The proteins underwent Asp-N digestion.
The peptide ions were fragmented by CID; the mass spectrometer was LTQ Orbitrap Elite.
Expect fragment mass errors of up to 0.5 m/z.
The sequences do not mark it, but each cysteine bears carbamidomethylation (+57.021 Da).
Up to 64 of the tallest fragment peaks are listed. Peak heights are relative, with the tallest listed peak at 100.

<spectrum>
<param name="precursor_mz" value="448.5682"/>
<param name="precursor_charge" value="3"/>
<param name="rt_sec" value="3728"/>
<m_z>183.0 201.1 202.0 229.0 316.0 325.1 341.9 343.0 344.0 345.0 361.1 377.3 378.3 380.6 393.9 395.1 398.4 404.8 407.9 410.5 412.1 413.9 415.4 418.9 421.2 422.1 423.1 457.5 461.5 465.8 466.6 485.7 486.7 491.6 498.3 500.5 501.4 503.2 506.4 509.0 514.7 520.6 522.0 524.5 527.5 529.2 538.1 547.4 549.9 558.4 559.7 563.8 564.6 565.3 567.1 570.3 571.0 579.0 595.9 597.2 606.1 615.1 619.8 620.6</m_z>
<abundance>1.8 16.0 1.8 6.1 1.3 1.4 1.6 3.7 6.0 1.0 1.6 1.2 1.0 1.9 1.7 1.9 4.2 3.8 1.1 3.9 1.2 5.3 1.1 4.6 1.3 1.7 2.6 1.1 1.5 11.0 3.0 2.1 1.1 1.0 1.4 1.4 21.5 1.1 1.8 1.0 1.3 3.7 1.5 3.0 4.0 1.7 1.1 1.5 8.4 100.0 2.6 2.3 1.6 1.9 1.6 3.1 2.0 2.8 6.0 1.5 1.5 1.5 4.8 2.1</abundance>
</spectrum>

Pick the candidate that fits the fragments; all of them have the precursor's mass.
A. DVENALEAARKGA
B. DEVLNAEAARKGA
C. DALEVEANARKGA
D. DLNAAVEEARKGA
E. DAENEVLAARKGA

D (DLNAAVEEARKGA). b and y ion matches: 6 for A, 6 for B, 3 for C, 10 for D and 7 for E.

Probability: 0.99
Peaks accounted for: {"465.8": "y9++", "501.4": "y10++ +A", "558.4": "y11++ +N", "229.0": "b2 +DL", "343.0": "b3 +N", "201.1": "a2"}